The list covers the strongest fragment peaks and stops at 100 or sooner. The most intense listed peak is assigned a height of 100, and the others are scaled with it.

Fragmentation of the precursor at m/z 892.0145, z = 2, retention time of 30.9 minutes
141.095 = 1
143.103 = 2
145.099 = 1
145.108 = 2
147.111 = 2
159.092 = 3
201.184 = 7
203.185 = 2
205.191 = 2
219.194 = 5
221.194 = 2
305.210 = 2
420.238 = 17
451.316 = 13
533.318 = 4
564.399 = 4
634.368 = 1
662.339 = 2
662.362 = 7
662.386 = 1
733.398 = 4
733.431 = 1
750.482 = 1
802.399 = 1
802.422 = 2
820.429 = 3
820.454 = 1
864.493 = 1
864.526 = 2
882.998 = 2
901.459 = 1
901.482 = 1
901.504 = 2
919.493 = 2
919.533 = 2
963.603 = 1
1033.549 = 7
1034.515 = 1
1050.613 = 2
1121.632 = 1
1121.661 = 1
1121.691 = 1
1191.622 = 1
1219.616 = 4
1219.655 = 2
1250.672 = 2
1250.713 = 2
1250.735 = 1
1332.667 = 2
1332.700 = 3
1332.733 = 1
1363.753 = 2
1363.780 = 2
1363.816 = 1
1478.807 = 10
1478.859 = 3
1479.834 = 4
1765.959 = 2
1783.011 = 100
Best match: (itraq8)-DIEASVNWLK(itraq8)
Posterior probability: 99%
Modifications: an iTRAQ 8-plex tag on the N-terminus and an iTRAQ 8-plex tag on K10
Elemental formula: C67[13C]14H131N19[15N]2O23
Monoisotopic mass: 1782.0137 Da
Precursor error: +0.4 ppm
Share of listed intensity explained: 73%
Bonds covered: 9 of 9
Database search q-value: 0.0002
Species: Arachis hypogaea
Residues whose order the peaks leave open: none
Annotated peaks: immonium W 159.092 | intact tag 305.210 | b1 420.238 | y1 451.316 | b2 533.318 | y2 564.399 | a3 634.368 | b3 662.362 | b4 733.398 | y3 750.482 | b5-H2O 802.422 | b5 820.429 | y4 864.526 | p-H2O^2+ 882.998 | b6-H2O 901.482 | b6 919.493 | y5 963.603 | b7 1033.549 | y6 1050.613 | y7 1121.661 | a8 1191.622 | b8 1219.616 | y8 1250.713 | b9 1332.700 | y9 1363.780 | p 1783.011

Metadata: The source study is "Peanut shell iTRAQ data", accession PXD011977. The sample derives from Arachis hypogaea. Conditions of this sample: run type: fraction series; material: shell; extract: high-pH reversed-phase peptide fraction; itraq channels: mixed treatment conditions. The digest was prepared with trypsin. The instrument was TripleTOF 5600.